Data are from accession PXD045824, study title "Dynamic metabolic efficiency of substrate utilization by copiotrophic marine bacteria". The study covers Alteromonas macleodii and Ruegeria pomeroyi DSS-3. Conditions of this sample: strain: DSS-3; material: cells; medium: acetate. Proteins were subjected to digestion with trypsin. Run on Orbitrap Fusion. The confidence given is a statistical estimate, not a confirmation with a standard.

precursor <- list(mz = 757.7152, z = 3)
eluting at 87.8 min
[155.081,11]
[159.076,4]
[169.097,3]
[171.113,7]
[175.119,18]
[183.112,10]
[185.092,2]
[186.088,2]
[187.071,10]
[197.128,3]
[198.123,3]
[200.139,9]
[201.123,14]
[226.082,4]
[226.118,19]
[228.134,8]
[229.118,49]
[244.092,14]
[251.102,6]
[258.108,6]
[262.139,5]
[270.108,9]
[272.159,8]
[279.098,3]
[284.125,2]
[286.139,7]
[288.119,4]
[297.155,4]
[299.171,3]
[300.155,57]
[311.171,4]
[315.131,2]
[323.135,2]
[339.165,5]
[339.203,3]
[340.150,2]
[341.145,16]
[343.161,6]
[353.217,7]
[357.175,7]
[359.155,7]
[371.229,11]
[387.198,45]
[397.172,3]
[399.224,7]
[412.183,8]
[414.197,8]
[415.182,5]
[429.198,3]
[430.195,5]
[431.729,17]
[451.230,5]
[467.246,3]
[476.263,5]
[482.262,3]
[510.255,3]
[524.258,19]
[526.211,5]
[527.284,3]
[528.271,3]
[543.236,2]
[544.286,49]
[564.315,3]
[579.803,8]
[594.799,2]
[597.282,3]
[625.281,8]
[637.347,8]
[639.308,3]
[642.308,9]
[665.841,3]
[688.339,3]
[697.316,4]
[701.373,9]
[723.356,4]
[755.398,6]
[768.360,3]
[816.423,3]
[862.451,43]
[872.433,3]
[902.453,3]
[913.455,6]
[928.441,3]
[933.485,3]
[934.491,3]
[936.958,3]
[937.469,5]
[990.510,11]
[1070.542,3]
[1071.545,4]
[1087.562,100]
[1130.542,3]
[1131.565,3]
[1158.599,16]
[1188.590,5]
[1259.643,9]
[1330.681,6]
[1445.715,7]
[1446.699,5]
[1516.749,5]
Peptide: LDAVENIADATAPGAPQLHPDR
Confidence: 0.99
Molecular formula: C97H155N29O34 | Taxon: Ruegeria pomeroyi | Measured neutral mass: 2270.124 Da | Stretches of unproven order: L1-D2, P16-Q17, P20-D21
Peak labels:
internal PG: 155.081
internal DA-CO: 159.076
internal AP: 169.097
internal AV: 171.113
y1: 175.119
internal DA: 187.071
internal PQ-CO: 198.123
internal NI-CO: 200.139
a2: 201.123
internal EN-H2O: 226.082
internal PQ: 226.118
internal NI: 228.134
b2: 229.118
internal EN: 244.092
internal ADA: 258.108
internal DAT-H2O: 270.108
a3: 272.159
internal DAV: 286.139
internal DAT: 288.119
internal APQ: 297.155
internal NIA: 299.171
b3: 300.155
internal ENI-H2O: 339.165
internal PQL: 339.203
internal VEN: 343.161
internal ENI: 357.175
internal ADAT: 359.155
a4: 371.229
y3: 387.198
b4: 399.224
internal AVEN: 414.197
internal DAVE: 415.182
y7²⁺: 431.729
internal PGAPQ: 451.230
y8²⁺: 467.246
internal PQLH: 476.263
b5-H2O: 510.255
y4: 524.258
b5: 528.271
y10²⁺: 544.286
internal PGAPQL: 564.315
y11²⁺: 579.803
b6-NH3: 625.281
y5: 637.347
b6: 642.308
y13²⁺: 665.841
internal PQLHPD: 688.339
y14²⁺: 723.356
b7: 755.398
y7: 862.451
y17²⁺: 872.433
y18-NH3²⁺: 928.441
y8: 933.485
y8 13C: 934.491
y18²⁺: 936.958
y9: 990.510
y10-NH3: 1070.542
y10: 1087.562
y11: 1158.599
y12: 1259.643
y13: 1330.681
y14: 1445.715
y15: 1516.749